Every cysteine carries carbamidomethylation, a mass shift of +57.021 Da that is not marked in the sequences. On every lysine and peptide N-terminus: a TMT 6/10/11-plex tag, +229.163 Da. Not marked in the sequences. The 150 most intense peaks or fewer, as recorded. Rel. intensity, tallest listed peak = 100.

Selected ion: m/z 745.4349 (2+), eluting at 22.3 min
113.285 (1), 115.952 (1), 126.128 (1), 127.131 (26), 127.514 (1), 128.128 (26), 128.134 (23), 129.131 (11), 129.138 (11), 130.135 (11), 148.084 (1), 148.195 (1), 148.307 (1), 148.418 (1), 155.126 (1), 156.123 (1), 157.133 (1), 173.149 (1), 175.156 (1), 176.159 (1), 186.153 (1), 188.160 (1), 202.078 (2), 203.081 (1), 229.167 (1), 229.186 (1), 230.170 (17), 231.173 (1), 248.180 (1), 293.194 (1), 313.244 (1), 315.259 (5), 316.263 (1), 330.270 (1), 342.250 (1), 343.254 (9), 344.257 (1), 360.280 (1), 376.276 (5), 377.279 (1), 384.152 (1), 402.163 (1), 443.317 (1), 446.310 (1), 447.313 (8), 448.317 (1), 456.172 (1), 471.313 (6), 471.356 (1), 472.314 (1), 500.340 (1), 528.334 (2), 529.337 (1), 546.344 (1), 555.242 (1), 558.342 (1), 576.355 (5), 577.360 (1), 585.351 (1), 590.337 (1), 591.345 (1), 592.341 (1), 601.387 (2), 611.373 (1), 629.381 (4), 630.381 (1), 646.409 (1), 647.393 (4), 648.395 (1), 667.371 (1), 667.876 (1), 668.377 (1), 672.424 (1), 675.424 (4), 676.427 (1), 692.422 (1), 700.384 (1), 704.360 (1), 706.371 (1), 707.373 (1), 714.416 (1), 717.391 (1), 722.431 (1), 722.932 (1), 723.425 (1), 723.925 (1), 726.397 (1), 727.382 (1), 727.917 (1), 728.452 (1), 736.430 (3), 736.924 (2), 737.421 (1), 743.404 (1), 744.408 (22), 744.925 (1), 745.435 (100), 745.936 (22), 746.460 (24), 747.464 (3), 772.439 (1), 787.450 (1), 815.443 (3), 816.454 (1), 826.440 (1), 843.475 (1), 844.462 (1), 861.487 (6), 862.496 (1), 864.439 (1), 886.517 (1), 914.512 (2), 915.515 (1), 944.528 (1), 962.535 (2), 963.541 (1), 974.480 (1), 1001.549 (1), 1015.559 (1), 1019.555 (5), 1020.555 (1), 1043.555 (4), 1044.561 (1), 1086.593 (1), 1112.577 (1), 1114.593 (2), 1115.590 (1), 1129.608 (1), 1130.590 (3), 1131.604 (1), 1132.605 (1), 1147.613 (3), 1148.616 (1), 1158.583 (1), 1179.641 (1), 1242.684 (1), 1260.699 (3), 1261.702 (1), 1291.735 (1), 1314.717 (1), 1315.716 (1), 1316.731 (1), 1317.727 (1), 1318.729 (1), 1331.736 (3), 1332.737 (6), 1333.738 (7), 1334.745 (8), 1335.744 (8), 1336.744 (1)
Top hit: LQGTN(+0.98)AVEAK (prob. 0.99)
Mods: deamidation on N5
Error: -0.1 ppm
Cleavages seen: 8 of 9
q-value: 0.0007
Observed mass: 1488.855 Da
Order not fixed by the main ion series: N5-A6
Annotation: 745.44 = prec++, 128.13 = reporter ion, 127.13 = reporter ion, 128.13 = reporter ion, 745.94 = prec++ 13C, 230.17 = whole tag, 129.13 = reporter ion, 130.14 = reporter ion, 129.14 = reporter ion, 343.25 = b1+, 447.31 = y2+, 471.31 = b2+, 861.49 = y6+, 1019.56 = y8+, 315.26 = a1+, 376.28 = y1+, 576.36 = y3+, 1043.56 = b8+, 629.38 = b4+, 675.42 = y4+, 815.44 = b6+, 736.43 = prec-H2O++, 1147.61 = y9+, 1130.59 = y9-NH3+, 914.51 = b7+, 528.33 = b3+, 1114.59 = b9+, 601.39 = a4+, 962.54 = y7+, 443.32 = a2+, 1020.56 = y8+ 13C, 844.46 = y6-NH3+, 1129.61 = y9-H2O+, 1148.62 = y9+ 13C, 1015.56 = a8+, 862.50 = y6+ 13C, 1044.56 = b8+ 13C, 726.40 = b5-H2O+, 727.38 = b5-NH3+, 676.43 = y4+ 13C, 344.26 = b1+ 13C, 886.52 = a7+, 448.32 = y2+ 13C, 231.17 = whole tag 13C, 558.34 = y3-H2O+, 577.36 = y3+ 13C, 728.45 = y5-H2O+, 1086.59 = a9+, 843.48 = y6-H2O+, 1115.59 = b9+ 13C, 915.52 = b7+ 13C, 472.31 = b2+ 13C, 630.38 = b4+ 13C, 611.37 = b4-H2O+, 963.54 = y7+ 13C, 377.28 = y1+ 13C, 787.45 = a6+, 316.26 = a1+ 13C, 944.53 = y7-H2O+, 1001.55 = y8-H2O+, 500.34 = a3+, 126.13 = reporter ion, 529.34 = b3+ 13C, 402.16 = int QGTN(+0.98)

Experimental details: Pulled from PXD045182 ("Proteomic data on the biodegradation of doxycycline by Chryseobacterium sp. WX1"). Biological source: Chryseobacterium sp. P567. Protease used: trypsin. MS instrument: Orbitrap Exploris 480 | fragmentation: HCD.